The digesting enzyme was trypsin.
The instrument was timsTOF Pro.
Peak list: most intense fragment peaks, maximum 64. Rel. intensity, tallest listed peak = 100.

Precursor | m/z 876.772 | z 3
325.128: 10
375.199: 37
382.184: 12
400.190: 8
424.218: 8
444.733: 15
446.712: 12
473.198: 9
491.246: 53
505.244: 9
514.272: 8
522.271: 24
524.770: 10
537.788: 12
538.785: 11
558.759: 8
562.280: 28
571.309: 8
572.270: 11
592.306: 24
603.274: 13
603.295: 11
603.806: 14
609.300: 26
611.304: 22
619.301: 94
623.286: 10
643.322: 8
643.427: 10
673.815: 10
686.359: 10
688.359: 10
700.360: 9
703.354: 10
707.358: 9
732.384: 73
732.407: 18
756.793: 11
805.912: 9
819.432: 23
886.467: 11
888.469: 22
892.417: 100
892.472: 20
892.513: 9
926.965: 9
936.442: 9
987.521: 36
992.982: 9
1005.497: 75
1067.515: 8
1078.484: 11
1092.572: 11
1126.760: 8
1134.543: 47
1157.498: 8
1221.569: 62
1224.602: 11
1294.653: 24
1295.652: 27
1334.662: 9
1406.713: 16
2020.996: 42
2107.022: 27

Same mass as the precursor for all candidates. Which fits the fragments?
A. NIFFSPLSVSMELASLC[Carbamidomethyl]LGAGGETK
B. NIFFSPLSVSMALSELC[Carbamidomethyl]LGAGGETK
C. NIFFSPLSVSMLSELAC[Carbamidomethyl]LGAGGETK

Which one? B, NIFFSPLSVSMALSELC[Carbamidomethyl]LGAGGETK. b and y ions that find a matching peak: 14 for A, 19 for B and 14 for C.

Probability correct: 99%
Interpreted peaks: 375.20 [b3]; 446.71 [y9^2+]; 491.25 [y5]; 505.24 [b4-NH3]; 522.27 [b4]; 562.28 [y6]; 609.30 [b5]; 611.30 [y12^2+]; 619.30 [y7]; 703.35 [y14^2+]; 732.38 [y8]; 819.43 [b7]; 888.47 [b8-H2O]; 892.42 [y9]; 987.52 [b9-H2O]; 1005.50 [y10]; 1092.57 [b10]; 1134.54 [y11]; 1221.57 [y12]; 1294.65 [b12]; 1295.65 [b12 13C]; 1334.66 [y13]; 2107.02 [y21]